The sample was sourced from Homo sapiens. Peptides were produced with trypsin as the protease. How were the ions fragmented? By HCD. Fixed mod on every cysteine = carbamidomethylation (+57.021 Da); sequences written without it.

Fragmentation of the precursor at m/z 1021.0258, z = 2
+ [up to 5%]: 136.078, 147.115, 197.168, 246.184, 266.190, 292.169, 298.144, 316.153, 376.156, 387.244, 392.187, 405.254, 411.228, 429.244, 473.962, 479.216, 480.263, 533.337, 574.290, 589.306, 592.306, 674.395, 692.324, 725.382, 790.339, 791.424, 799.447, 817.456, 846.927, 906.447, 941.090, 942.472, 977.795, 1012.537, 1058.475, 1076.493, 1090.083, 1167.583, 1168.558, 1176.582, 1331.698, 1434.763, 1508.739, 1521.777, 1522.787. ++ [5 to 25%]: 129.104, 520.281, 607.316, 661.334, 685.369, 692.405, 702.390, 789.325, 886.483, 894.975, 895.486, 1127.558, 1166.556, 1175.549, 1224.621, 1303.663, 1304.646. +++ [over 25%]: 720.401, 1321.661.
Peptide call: KYLDSIPPGQYMDSSLVK
Estimated confidence: very strong
Precursor mass error: +6.5 ppm
Matched intensity: 70%
Taxon: Homo sapiens
Observed mass: 2040.037 Da
Residues whose order the peaks leave open: K1-Y2, G9-Q10, Y11-D13, S14-L16
Peak labels: y(1)-H2O+ = 129.10 | Y immonium = 136.08 | y(1)+ = 147.12 | y(2)+ = 246.18 | b(2)+ = 292.17 | LDS-H2O internal = 298.14 | LDS internal = 316.15 | b(3)-H2O+ = 387.24 | YLD internal = 392.19 | b(3)+ = 405.25 | YLDS internal = 479.22 | b(4)+ = 520.28 | y(5)+ = 533.34 | b(5)-H2O+ = 589.31 | b(5)+ = 607.32 | y(12)++ = 661.33 | a(6)+ = 692.41 | b(6)-H2O+ = 702.39 | b(6)+ = 720.40 | b(7)-H2O+ = 799.45 | b(7)+ = 817.46 | y(8)+ = 942.47 | y(10)+ = 1127.56 | y(12)-NH3+ = 1304.65 | y(12)+ = 1321.66 | b(13)+ = 1508.74 | y(14)+ = 1521.78 | y(14)+ 13C = 1522.79